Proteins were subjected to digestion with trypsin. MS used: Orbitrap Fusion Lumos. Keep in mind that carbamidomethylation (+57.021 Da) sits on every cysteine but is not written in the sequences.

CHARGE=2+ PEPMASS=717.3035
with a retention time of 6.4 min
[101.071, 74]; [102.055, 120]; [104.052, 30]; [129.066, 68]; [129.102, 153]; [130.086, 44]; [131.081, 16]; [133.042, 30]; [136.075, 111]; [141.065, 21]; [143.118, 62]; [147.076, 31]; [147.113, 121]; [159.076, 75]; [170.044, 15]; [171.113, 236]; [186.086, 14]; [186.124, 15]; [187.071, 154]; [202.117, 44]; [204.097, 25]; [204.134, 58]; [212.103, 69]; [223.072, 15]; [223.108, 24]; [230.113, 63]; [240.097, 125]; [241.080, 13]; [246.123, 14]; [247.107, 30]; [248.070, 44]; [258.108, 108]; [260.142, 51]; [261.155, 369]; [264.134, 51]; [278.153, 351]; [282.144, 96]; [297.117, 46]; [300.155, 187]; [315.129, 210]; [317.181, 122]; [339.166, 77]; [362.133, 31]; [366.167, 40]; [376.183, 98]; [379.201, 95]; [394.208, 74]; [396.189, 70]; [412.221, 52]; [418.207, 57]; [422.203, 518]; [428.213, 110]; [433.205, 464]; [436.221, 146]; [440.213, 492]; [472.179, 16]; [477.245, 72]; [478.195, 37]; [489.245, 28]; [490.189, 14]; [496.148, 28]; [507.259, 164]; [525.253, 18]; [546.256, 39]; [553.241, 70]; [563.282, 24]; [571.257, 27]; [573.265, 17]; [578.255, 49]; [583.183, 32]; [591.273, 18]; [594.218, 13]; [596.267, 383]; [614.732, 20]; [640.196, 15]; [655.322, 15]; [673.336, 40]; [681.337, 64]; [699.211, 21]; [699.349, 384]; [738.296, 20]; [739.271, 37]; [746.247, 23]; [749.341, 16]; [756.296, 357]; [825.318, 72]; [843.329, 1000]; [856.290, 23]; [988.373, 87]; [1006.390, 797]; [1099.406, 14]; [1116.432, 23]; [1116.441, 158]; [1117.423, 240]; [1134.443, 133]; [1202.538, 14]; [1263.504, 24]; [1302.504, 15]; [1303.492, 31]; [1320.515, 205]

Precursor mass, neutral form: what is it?
1432.592 Da; that is (m/z − 1.00728) times 2.

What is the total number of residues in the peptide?
Residues: 13.

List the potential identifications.
* LGEQYSCYGDGGK - 99%

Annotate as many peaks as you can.
147.113 = y1, 204.134 = y2, 261.155 = y3, 376.183 = y4, 433.205 = y5, 596.267 = y6, 756.296 = y7, 843.329 = y8, 1006.390 = y9, 1134.443 = y10, 1320.515 = y12, 171.113 = b2, 300.155 = b3, 428.213 = b4, 591.273 = b5, 129.102 = y1-H2O, 130.086 = y1-NH3, 186.124 = y2-H2O, 578.255 = y6-H2O, 739.271 = y7-NH3, 825.318 = y8-H2O, 988.373 = y9-H2O, 1116.441 = y10-H2O, 1117.423 = y10-NH3, 1302.504 = y12-H2O, 1303.492 = y12-NH3, 282.144 = b3-H2O, 573.265 = b5-H2O, 143.118 = a2, 563.282 = a5, 159.076 = int(GE-CO), 187.071 = int(GE), 230.113 = int(EQ-CO), 240.097 = int(EQ-H2O), 248.070 = int(SC), 258.108 = int(EQ), 297.117 = int(GEQ-H2O), 315.129 = int(GEQ), 478.195 = int(GEQY), 496.148 = int(CYGD), 101.071 = immonium Q, 102.055 = immonium E, 133.042 = immonium C(cam), 136.075 = immonium Y

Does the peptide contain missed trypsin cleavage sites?
The peptide contains none.

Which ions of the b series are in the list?
b2, b3, b4 and b5.

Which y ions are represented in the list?
y1, y2, y3, y4, y5, y6, y7, y8, y9, y10 and y12.